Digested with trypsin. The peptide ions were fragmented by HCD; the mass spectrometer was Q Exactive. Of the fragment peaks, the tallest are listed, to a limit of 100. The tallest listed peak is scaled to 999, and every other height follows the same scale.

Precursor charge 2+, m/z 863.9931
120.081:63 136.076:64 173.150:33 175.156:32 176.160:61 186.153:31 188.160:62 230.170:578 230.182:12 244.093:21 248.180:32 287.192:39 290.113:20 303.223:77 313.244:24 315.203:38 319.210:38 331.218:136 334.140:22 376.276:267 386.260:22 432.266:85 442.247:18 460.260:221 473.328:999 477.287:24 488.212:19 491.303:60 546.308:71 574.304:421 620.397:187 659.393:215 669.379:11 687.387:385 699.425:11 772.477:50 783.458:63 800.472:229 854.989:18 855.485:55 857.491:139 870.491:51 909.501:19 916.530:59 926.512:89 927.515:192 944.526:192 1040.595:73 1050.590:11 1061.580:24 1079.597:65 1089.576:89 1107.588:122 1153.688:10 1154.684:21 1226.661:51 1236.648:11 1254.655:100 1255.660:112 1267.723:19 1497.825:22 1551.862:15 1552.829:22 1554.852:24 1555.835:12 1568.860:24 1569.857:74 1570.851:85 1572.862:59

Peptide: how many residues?
11 residues in total.

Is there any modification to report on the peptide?
Yes, the peptide bears a TMT 6/10/11-plex tag on the N-terminus and a TMT 6/10/11-plex tag on K11.

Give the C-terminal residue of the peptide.
K, lysine.

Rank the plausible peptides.
1. [+229.1629]-TENLLGSYFPK[+229.1629] - confident

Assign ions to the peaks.
473.328 = y2; 230.170 = whole tag; 574.304 = b3; 687.387 = b4; 376.276 = y1; 800.472 = b5; 460.260 = b2; 659.393 = a4; 927.515 = y6; 944.526 = b7; 620.397 = y3; 857.491 = b6; 331.218 = b1; 1107.588 = b8; 1255.660 = b9 isotope; 1254.655 = b9; 926.512 = b7-H2O; 1089.576 = b8-H2O; 432.266 = a2; 303.223 = a1; 1040.595 = y7; 546.308 = a3; 1079.597 = a8; 136.076 = Y immonium; 783.458 = y4; 120.081 = F immonium; 916.530 = a7; 855.485 = precursor-NH3 2+; 1226.661 = a9; 870.491 = y5; 772.477 = a5; 244.093 = internal EN; 1267.723 = y9; 909.501 = y6-H2O; 854.989 = precursor-H2O 2+; 442.247 = b2-H2O; 1236.648 = b9-H2O; 669.379 = b4-H2O; 1153.688 = y8

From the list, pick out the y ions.
y1, y2, y3, y4, y5, y6, y7, y8 and y9.

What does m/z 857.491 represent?
Ion: b6. m/z: 857.491. Corresponds to the first 6 residues (TENLLG), charge 1+.